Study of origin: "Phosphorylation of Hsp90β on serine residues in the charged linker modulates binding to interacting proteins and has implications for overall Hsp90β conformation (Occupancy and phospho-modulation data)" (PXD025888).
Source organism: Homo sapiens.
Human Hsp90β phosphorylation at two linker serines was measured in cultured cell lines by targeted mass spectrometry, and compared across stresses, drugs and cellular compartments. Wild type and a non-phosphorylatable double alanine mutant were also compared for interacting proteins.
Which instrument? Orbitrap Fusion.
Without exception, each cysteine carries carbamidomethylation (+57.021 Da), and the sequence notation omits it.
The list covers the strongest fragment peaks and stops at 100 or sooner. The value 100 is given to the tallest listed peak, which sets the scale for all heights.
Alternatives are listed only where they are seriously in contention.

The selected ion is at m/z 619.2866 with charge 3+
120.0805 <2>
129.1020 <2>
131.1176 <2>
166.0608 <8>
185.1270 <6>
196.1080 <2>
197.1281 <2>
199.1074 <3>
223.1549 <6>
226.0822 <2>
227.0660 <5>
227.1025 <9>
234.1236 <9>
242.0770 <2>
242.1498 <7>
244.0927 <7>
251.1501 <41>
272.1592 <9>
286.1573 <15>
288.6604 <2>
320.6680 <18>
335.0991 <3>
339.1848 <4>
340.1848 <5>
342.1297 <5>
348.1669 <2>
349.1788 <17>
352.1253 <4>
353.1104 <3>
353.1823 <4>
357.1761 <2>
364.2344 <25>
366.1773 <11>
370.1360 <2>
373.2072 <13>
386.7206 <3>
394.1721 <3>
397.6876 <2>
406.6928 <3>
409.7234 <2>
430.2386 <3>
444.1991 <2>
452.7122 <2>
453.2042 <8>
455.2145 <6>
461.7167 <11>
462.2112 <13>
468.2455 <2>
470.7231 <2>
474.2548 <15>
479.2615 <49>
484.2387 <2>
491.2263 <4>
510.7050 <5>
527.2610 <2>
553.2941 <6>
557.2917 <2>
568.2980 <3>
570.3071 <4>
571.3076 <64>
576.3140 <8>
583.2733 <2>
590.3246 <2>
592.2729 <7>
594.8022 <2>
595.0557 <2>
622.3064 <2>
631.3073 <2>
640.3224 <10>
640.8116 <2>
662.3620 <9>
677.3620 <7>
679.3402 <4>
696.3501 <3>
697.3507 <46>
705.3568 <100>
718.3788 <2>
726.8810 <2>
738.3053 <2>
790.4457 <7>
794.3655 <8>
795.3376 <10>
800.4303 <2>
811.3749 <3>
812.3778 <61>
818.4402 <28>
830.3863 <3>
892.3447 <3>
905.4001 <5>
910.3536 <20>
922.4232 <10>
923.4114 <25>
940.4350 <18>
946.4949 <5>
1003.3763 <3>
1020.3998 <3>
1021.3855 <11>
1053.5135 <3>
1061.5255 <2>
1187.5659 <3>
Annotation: 185.13 = y1 +R(+10); 272.16 = y2 +S; 373.21 = y3 +T; 474.25 = y4 +T; 571.31 = y5 +P; 286.16 = y5++; 738.31 = y6 +S(ph); 910.35 = y8 +DG; 251.15 = b2 +IH; 364.23 = b3 +I; 479.26 = b4 +D; 576.31 = b5 +P; 288.66 = b5++; 705.36 = b6 +E; 353.18 = b6++; 818.44 = b7 +I; 409.72 = b7++; 946.49 = b8 +Q; 1061.53 = b9 +D; 553.29 = y5-H2O; 640.32 = y6-H3PO4; 320.67 = y6-H3PO4++; 697.35 = y7-H3PO4; 349.18 = y7-H3PO4++; 812.38 = y8-H3PO4; 892.34 = y8-H2O; 406.69 = y8-H3PO4++; 940.44 = y9-H3PO4; 1020.40 = y9-H2O; 1021.39 = y9-NH3; 470.72 = y9-H3PO4++; 510.71 = y9-H2O++; 1053.51 = y10-H3PO4; 527.26 = y10-H3PO4++; 800.43 = b7-H2O; 1187.57 = b11-H3PO4; 223.15 = a2; 677.36 = a6; 790.45 = a7; 199.11 = int(PT); 227.10 = int(PE); 242.15 = int(IQ); 244.09 = int(QD); 340.18 = int(PEI); 342.13 = int(DPE); 357.18 = int(IQD); 366.18 = int(HID); 455.21 = int(IDPE); 468.25 = int(PEIQ); 583.27 = int(PEIQD)
Likeliest peptide: IHIDPEIQDGS(ph)PTTSR(+10)
Assignment confidence: 0.99
Modified residues: phosphorylation on S11 and a heavy SILAC label on R16 | Formula: C68[13C]6H121N18[15N]4O31P | Calculated mass: 1854.8388 Da | Bonds covered: 14 of 15 | Protein: PDZ and LIM domain protein 4 (PDLIM4, P50479) | Measured neutral mass: 1854.838 Da